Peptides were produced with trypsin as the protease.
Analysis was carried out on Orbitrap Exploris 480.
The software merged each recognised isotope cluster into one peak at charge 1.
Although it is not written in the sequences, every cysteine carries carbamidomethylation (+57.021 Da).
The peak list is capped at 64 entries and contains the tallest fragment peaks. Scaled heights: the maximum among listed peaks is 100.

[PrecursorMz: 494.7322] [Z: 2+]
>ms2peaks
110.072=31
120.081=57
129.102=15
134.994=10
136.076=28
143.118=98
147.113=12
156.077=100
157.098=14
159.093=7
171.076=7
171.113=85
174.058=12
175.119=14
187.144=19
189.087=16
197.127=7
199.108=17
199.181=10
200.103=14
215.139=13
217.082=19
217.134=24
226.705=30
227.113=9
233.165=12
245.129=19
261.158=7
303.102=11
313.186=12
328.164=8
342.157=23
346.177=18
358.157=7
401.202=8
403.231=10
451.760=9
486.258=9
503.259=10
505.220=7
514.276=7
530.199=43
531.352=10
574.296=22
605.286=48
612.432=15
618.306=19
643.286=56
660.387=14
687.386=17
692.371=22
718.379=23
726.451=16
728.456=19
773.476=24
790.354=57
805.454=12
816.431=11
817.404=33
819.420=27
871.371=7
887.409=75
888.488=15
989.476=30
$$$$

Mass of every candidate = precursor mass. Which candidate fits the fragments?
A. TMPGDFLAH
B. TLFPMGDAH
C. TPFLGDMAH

It is C, TPFLGDMAH. Tally of matched b and y ions: 3 for A, 5 for B and 9 for C.

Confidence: almost certain, 99%
Peaks accounted for:
y1	156.077
y2	227.113
y3	358.157
y5	530.199
y6	643.286
y7	790.354
y8	887.409
b2	199.108
b3	346.177
b3-H2O	328.164
a2	171.113
imm. H	110.072
imm. F	120.081